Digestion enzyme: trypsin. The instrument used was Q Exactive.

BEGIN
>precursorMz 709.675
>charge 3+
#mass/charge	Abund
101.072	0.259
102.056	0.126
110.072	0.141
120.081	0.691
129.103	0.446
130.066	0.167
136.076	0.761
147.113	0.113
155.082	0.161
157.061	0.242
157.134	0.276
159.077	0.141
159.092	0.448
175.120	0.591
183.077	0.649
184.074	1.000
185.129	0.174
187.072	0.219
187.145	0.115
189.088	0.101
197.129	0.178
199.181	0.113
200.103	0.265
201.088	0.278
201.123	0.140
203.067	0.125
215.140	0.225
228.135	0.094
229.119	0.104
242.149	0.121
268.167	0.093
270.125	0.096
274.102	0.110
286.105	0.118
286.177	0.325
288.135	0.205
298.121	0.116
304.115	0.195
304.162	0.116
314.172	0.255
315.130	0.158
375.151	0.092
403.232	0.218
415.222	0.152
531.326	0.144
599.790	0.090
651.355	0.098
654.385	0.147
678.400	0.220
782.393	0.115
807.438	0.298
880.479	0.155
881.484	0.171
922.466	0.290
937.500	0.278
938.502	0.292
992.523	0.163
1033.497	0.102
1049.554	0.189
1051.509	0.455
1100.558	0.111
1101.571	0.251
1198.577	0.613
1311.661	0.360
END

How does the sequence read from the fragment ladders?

The neutral mass is 2126.003 Da for the 3+ precursor at m/z 709.675.

Start at 19.018 (water plus a proton) and follow the y series from the C-terminus:
y1 175.120: +156.102 = R
y2 304.162: +129.042 = E
y3 403.232: +99.070 = V
y4 531.326: +128.094 = K
y5 678.400: +147.074 = F
y6 807.438: +129.038 = E
y7 922.466: +115.028 = D
y8 1051.509: +129.043 = E
y9 1198.577: +147.068 = F
y10 1311.661: +113.084 = L/I
From the last y ion to the whole peptide (MH+): 815.35 = an open gap

Reading from the N-terminal end, the b series starts at a proton (1.007):
b2 201.088: +200.081 = possibly A + E
b3 314.172: +113.084 = L/I
b4 415.222: +101.050 = T

Between the cleavages of b 415.222 and y 1311.661, by the precursor mass: 401.13 = an open gap

So far the sequence reads (200.081 Da)LT(401.13 Da)LFEDEFKVER, with masses in place of the unread parts. Leu and Ile weigh the same, so both are written L.

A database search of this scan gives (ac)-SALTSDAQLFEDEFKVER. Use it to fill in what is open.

The gap of 200.081 is (ac)-SA, calculated 200.080.
The gap of 401.13 is SDAQ, calculated 401.155.
The whole peptide comes to 2126.017 Da, against 2126.003 measured.

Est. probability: 90%
Identified fragments: 101.072 imm Q, 102.056 a1, 120.081 imm F, 175.120 y1, 183.077 b2-H2O, 201.088 b2, 274.102 int. SDA, 286.105 int. TSD-H2O, 286.177 a3, 304.115 int. TSD, 304.162 y2, 314.172 b3, 315.130 int. DAQ, 375.151 int. TSDA, 403.232 y3, 415.222 b4, 531.326 y4, 599.790 y9^2+, 678.400 y5, 807.438 y6, 922.466 y7, 1033.497 y8-H2O, 1051.509 y8, 1198.577 y9, 1311.661 y10